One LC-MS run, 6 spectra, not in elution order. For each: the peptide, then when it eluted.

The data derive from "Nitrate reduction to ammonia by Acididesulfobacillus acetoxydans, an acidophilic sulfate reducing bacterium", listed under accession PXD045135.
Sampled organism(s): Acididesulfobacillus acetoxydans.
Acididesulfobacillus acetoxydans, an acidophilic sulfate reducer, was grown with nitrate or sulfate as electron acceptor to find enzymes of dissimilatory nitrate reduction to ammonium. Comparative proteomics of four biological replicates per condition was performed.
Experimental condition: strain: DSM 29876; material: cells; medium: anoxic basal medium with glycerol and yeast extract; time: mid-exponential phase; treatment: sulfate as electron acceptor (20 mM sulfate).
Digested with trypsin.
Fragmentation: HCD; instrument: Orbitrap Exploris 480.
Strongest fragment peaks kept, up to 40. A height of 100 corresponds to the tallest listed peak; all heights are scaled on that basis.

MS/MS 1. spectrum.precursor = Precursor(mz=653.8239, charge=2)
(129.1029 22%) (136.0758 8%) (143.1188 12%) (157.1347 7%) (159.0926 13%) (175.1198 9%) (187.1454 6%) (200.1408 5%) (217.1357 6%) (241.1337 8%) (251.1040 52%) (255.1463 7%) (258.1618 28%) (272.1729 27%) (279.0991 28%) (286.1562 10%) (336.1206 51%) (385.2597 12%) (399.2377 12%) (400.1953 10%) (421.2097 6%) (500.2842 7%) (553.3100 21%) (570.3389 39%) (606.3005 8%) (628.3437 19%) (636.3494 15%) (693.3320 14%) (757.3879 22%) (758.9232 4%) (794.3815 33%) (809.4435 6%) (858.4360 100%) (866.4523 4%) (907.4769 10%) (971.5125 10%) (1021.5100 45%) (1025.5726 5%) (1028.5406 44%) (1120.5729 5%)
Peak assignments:
y1 +R 175.1198
y2 +P 272.1729
y3 +I 385.2597
y4 +D 500.2842
y5 +Q 628.3437
y6 +E 757.3879
y7 +T 858.4360
y8 +I 971.5125
y9 +G 1028.5406
b2 +DY 279.0991
b3 +G 336.1206
y2-17 255.1463
y7-17^2+ 421.2097
a2 251.1040
immonium Y 136.0758
Match: DYGITEQDIPR
Estimated confidence: 0.99
Retention time: 24.3 min

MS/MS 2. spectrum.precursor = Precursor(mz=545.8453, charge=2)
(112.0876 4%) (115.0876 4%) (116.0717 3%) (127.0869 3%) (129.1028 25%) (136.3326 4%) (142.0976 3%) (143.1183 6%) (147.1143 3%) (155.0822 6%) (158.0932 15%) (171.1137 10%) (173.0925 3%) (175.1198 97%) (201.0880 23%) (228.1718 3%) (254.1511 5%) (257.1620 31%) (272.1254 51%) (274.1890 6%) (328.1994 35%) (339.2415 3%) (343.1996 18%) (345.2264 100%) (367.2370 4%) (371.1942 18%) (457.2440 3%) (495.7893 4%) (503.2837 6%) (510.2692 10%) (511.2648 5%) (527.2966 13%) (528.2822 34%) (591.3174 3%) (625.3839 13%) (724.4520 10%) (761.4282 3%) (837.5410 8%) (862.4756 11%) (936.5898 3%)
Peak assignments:
y1 +R 175.1198
y5 625.3839
y6 +V 724.4520
y7 +L 837.5410
b2 +GP 155.0822
b3 +V 254.1511
b4 +L 367.2370
y1-17 158.0932
a2 127.0869
a4 339.2415
immonium R-17 112.0876
Match: GPVLVHVLTR
Estimated confidence: 0.99
Retention time: 18.9 min

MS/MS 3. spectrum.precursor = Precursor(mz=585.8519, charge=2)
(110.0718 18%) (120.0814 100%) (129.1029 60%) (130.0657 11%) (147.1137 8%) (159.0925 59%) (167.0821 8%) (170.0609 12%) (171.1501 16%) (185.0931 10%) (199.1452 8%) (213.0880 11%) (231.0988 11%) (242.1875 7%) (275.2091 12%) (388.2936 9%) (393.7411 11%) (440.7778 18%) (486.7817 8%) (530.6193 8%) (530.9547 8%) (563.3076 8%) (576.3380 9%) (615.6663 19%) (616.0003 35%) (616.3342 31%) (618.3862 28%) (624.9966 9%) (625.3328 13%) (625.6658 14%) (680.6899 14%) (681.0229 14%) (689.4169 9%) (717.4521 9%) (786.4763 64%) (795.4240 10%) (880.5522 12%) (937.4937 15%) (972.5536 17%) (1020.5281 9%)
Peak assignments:
y1 +K 147.1137
y5 576.3380
y6 +L 689.4169
y7 +P 786.4763
y7^2+ 393.7411
y8 +W 972.5536
y8^2+ 486.7817
b2 +VV 199.1452
y1-18 129.1029
a2 171.1501
immonium W 159.0925
Match: VVWPLIQTSK
Estimated confidence: 0.99
Retention time: 30.4 min

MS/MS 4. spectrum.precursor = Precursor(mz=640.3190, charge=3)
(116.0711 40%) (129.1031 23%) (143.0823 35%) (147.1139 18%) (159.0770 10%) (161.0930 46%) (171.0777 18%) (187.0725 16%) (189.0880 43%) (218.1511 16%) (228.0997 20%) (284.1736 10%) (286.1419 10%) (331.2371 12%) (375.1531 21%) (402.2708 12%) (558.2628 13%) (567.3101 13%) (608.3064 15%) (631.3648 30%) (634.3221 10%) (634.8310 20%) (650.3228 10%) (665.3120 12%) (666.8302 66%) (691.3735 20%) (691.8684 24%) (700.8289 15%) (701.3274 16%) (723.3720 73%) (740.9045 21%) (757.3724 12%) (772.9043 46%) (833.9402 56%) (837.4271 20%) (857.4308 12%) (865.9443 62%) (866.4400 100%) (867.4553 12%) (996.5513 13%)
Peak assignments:
y1 +K 147.1139
y2 +A 218.1511
y3 +L 331.2371
y4 +A 402.2708
y12^2+ 666.8302
y13^2+ +L 723.3720
y14^2+ +V 772.9043
y15^2+ +E 837.4271
y16^2+ +G 865.9443
b2 +ST 189.0880
b4 +GE 375.1531
y1-18 129.1031
y9-17 996.5513
y12-64^2+ 634.8310
y13-64^2+ 691.3735
y14-64^2+ 740.9045
y16-64^2+ 833.9402
y16-17^2+ 857.4308
b2-18 171.0777
b3-18 228.0997
a2 161.0930
precursor-18^3+ 634.3221
internal-TG 159.0770
internal-GE 187.0725
internal-GEV 286.1419
y16^2+ isotope 866.4400
Match: STGEVLGM[+15.9949]DRNFGHALAK
Estimated confidence: 0.90
Retention time: 16.4 min

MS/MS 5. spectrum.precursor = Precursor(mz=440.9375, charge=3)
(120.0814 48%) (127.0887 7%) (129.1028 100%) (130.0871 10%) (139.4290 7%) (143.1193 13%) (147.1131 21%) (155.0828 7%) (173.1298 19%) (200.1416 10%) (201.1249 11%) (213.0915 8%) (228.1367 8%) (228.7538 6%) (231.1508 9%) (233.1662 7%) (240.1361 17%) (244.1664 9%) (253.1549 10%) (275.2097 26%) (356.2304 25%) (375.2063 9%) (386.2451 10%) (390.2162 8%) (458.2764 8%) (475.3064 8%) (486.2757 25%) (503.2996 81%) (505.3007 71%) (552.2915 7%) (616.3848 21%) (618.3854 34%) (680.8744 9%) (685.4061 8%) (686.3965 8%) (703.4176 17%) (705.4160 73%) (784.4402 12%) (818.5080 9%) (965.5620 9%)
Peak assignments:
y1 +K 147.1131
y2 +K 275.2097
y4 +TE 505.3007
y4^2+ 253.1549
y5 +L 618.3854
y6 +S 705.4160
y7 +I 818.5080
y8 +F 965.5620
b3 +KNI 356.2304
b4 +F 503.2996
b5 +I 616.3848
b6 +S 703.4176
y1-18 129.1028
y1-17 130.0871
y3-18 386.2451
b4-17 486.2757
b6-18 685.4061
b6-17 686.3965
a4 475.3064
internal-IS-28 173.1298
internal-NI-28 200.1416
internal-IS 201.1249
internal-NI 228.1367
internal-NIF 375.2063
immonium F 120.0814
Match: KNIFISLTEKK
Estimated confidence: 0.99
Retention time: 20.8 min

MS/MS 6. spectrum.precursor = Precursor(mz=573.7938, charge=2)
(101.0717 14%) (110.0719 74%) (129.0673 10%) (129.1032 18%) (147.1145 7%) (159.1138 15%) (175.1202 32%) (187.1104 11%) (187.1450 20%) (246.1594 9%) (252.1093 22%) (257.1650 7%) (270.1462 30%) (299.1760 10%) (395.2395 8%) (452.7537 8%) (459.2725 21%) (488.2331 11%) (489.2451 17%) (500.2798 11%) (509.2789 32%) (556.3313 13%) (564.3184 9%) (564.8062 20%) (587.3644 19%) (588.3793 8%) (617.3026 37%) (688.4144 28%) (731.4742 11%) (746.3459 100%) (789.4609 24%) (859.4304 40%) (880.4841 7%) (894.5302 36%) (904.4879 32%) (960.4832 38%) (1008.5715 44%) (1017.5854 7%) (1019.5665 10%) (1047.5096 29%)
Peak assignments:
y1 +R 175.1202
y2 +A 246.1594
y4 +NE 489.2451
y5 +Q 617.3026
y6 +E 746.3459
y7 +I 859.4304
y8 +T 960.4832
y9 +S 1047.5096
b2 +VS 187.1104
b3-18 270.1462
a2 159.1138
immonium Q 101.0717
Match: VSTIEQNEAR
Estimated confidence: 0.99
Probably mixed in: GALDTTGVQKR [z=2] - b2 129.0673, y5 587.3644, y6 688.4144, y7 789.4609, y8 904.4879
Retention time: 7.1 min